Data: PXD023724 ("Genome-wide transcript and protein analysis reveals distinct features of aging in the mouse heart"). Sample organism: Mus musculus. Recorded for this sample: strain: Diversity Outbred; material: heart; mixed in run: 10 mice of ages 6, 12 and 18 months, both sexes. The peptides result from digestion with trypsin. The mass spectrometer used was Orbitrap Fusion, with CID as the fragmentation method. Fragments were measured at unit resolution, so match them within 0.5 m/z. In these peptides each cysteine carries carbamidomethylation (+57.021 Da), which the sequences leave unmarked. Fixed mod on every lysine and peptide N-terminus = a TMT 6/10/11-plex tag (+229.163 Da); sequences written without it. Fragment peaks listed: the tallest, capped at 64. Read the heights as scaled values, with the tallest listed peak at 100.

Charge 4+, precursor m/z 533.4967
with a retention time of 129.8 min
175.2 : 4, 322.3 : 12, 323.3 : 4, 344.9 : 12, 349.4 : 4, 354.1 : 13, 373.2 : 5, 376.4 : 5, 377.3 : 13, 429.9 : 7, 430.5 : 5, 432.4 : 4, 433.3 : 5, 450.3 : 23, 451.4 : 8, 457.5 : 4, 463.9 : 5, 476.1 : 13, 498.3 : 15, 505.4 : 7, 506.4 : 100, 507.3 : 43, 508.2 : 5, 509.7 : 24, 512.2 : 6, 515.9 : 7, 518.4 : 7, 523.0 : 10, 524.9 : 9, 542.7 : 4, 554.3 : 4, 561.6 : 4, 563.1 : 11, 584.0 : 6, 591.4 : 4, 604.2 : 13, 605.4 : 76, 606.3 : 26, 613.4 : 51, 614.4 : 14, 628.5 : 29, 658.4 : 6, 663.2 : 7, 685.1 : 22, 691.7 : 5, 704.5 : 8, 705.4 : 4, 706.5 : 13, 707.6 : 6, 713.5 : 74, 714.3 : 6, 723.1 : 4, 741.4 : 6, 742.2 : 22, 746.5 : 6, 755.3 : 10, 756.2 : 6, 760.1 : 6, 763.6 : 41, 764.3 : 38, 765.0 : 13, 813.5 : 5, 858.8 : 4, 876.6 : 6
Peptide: FEVTGLMENTEYQFR, carrying a calcium ion in place of two protons (+37.947 Da) at an undetermined site [strong]
Precursor neutral mass: 2129.958 Da
What each peak is: 175.2 = y1 +R | 322.3 = y2 +F | 450.3 = y3 +Q | 613.4 = y4 +Y | 563.1 = y8++ | 628.5 = y9++ +M | 685.1 = y10++ +L | 713.5 = y11++ +G | 764.3 = y12++ +T | 813.5 = y13++ +V | 377.3 = b1 +F | 506.4 = b2 +E | 605.4 = b3 +V | 706.5 = b4 +T | 876.6 = b6 +GL | 760.1 = b11++ | 432.4 = y3-H2O | 433.3 = y3-NH3 | 704.5 = y11-H2O++ | 349.4 = a1 | 451.4 = y3 isotope | 507.3 = b2 isotope | 606.3 = b3 isotope | 614.4 = y4 isotope | 707.6 = b4 isotope